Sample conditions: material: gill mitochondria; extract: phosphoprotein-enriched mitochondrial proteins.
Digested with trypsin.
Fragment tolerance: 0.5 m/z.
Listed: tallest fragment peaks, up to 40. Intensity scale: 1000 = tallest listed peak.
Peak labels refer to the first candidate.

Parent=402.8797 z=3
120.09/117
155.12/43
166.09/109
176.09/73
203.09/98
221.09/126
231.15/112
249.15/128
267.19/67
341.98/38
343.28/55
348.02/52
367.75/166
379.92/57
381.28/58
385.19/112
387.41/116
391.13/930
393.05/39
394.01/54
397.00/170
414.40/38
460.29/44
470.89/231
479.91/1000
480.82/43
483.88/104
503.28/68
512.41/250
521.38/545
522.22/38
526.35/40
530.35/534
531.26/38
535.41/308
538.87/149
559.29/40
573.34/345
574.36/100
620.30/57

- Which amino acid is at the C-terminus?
  F (phenylalanine).

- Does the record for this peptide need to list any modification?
  None.

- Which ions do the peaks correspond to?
  166.09 is y1; 267.19 is y2; 479.91 is y8(2+); 530.35 is y9(2+); 249.15 is b2; 414.40 is b7(2+); 521.38 is b9(2+); 231.15 is b2-H2O; 512.41 is b9-H2O(2+); 221.09 is a2; 470.89 is b8(2+) or y8-H2O(2+); 397.00 is precursor-H2O(3+); 120.09 is F immonium

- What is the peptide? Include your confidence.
  - FTTSRPHLTF (99%)

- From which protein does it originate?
  60S ribosomal protein L18a (CGI_10026412, K1RDM2), residues 167 to 176; number of other genes with the same peptide: 3.

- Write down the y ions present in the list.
  y1, y2, y8 and y9.